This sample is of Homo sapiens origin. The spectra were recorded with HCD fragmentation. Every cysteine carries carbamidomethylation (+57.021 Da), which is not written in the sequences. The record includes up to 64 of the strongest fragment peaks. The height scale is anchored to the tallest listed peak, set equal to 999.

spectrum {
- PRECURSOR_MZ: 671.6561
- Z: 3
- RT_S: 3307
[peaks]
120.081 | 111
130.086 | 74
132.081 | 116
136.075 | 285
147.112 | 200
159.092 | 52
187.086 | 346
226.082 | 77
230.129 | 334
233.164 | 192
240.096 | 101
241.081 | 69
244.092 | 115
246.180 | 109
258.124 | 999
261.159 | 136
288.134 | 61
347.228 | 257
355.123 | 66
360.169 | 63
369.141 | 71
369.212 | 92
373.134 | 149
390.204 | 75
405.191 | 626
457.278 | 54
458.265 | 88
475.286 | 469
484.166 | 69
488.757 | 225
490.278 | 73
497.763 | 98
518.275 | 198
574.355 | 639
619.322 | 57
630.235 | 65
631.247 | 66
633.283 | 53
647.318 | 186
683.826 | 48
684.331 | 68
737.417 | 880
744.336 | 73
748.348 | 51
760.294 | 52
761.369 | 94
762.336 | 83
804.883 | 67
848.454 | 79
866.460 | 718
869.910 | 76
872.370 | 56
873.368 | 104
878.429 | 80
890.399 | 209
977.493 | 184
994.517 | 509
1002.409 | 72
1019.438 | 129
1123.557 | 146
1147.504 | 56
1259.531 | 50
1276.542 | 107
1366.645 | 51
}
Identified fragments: 120.08 is imm(F), 130.09 is y1-17, 136.08 is imm(Y), 147.11 is y1, 159.09 is imm(W), 226.08 is internal EN-18, 230.13 is a2, 233.16 is internal FI-28, 244.09 is internal EN, 246.18 is y2, 258.12 is b2, 261.16 is internal FI, 347.23 is y3, 355.12 is internal ENE-18, 369.21 is y6^2, 373.13 is internal ENE, 390.20 is internal FIE, 405.19 is b3, 457.28 is y4-18, 458.27 is y4-17, 475.29 is y4, 488.76 is y8-18^2, 490.28 is a4, 497.76 is y8^2, 518.28 is b4, 574.36 is y5, 619.32 is a5, 647.32 is b5, 683.83 is y11^2, 684.33 is y11^2 isotope, 737.42 is y6, 744.34 is b6-17, 748.35 is y12^2, 804.88 is y13^2, 848.45 is y7-18, 866.46 is y7, 869.91 is y14-17^2, 873.37 is b7-17, 878.43 is y14^2, 890.40 is b7, 977.49 is y8-17, 994.52 is y8, 1002.41 is b8-17, 1019.44 is b8, 1123.56 is y9, 1147.50 is b9, 1276.54 is b10, 1366.65 is y11
Peptide call: AWFIENEEQEYVQTVK
Certainty: 99%
Mass error: -3.1 ppm | Matched intensity: 87% | Source protein: Annexin A1 (ANXA1, P04083) | Location: 11-26 | Protein's organism: Homo sapiens | Precursor neutral mass: 2011.946 Da | Stretches of unproven order: A1-W2, N6-E7